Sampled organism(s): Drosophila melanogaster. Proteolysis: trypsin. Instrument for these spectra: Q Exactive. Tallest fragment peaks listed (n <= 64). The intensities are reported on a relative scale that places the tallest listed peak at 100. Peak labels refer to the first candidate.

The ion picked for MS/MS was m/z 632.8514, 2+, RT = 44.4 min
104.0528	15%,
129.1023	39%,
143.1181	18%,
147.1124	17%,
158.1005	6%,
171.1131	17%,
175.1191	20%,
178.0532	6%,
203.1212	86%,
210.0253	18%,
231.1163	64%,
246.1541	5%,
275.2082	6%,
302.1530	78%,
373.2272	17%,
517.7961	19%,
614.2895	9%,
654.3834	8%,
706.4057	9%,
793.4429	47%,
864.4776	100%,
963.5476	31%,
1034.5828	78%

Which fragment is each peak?
| m/z | ion |
|---|---|
| 147.1124 | y(1) +K |
| 275.2082 | y(2) +K |
| 706.4057 | y(7) |
| 793.4429 | y(8) +S |
| 864.4776 | y(9) +A |
| 963.5476 | y(10) +V |
| 1034.5828 | y(11) +A |
| 517.7961 | y(11)^2+ |
| 231.1163 | b(2) +MV |
| 302.1530 | b(3) +A |
| 129.1023 | y(1)-H2O |
| 203.1212 | a(2) |
| 143.1181 | VA-CO internal |
| 171.1131 | VA internal |
| 104.0528 | immonium M |

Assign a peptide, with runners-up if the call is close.
MVAVASSSGSLKK [very high, 99%]

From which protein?
Very long-chain-fatty-acid--CoA ligase bubblegum (bgm, Q9V3S9), residues 331 to 343.